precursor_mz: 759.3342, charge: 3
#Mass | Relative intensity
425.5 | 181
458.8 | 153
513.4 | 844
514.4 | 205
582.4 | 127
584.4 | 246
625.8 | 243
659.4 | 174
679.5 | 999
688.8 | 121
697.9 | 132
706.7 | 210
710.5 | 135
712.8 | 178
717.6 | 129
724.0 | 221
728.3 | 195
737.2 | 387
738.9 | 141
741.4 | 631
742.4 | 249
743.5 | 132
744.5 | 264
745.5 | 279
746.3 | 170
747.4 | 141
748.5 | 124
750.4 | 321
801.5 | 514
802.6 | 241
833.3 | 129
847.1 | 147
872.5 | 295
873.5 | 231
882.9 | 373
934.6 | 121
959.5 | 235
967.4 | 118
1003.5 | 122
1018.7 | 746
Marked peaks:
513.4	y5
514.4	y5 isotope
584.4	y6
659.4	b10^2
744.5	y7
801.5	y8
802.6	y8 isotope
847.1	b14^2
872.5	y9
882.9	b15^2
959.5	y10
Top candidate: IN(deam)N(deam)C(cam)KFDEFFSAGC(cam)APGSPR, tentative, 45% or IN(deam)NC(cam)KFDEFFSAGC(cam)APGSPR selected as M+1, doubtful, 15% or INN(deam)C(cam)KFDEFFSAGC(cam)APGSPR selected as M+1, doubtful, 15% or something else, doubtful, 25%
Neutral mass: 2274.981 Da

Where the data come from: Sample: Grouper iridovirus. Experimental condition: strain: grouper kidney (GK) cell line; material: culture supernatant (secretome); treatment: Grouper iridovirus infection; dose: MOI 0.1; time: 24 hours post infection; extract: 0.1 µm filtered, 3 kDa concentrated supernatant proteins. The peptides come from proteins digested with trypsin. The instrument in this experiment was LTQ Orbitrap Velos; ions were fragmented by CID. Low-resolution MS/MS; allow 0.5 m/z on fragment masses.